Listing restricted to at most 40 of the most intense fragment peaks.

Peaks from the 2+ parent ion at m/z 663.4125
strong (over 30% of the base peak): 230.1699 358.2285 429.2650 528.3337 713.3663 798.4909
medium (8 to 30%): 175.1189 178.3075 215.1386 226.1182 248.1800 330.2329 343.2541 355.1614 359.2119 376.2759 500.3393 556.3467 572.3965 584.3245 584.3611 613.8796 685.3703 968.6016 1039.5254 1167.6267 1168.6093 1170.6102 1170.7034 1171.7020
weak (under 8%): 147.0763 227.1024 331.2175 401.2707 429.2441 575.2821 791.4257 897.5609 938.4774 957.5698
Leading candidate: [TMT6plex]-QAVPEK[TMT6plex]PV (0.95)
Formula: C55[13C]8H106N12[15N]2O16
Calculated mass: 1324.8120 Da
From protein: Activated RNA polymerase II transcriptional coactivator p15 (Sub1, P11031)
Location: 30-37
Specificity: one end was not made by the enzyme
Order not fixed by the main ion series: P4-E5, P7-V8
Marked peaks: 215.1386 = y2; 227.1024 = int PE; 230.1699 = whole tag; 330.2329 = a1; 358.2285 = b1; 401.2707 = a2; 429.2650 = b2; 500.3393 = a3; 528.3337 = b3; 556.3467 = b6^2; 572.3965 = y3; 584.3611 = int PEK[TMT6plex]; 798.4909 = y5; 897.5609 = y6; 968.6016 = y7

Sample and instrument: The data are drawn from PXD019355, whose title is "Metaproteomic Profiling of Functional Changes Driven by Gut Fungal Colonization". Source organism: Mus musculus. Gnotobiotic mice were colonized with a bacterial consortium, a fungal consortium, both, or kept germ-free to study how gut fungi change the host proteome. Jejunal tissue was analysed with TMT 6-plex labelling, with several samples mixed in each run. Experimental condition: material: jejunal tissue. The digesting enzyme was trypsin. Note that the data were acquired on Orbitrap Fusion Lumos with HCD fragmentation.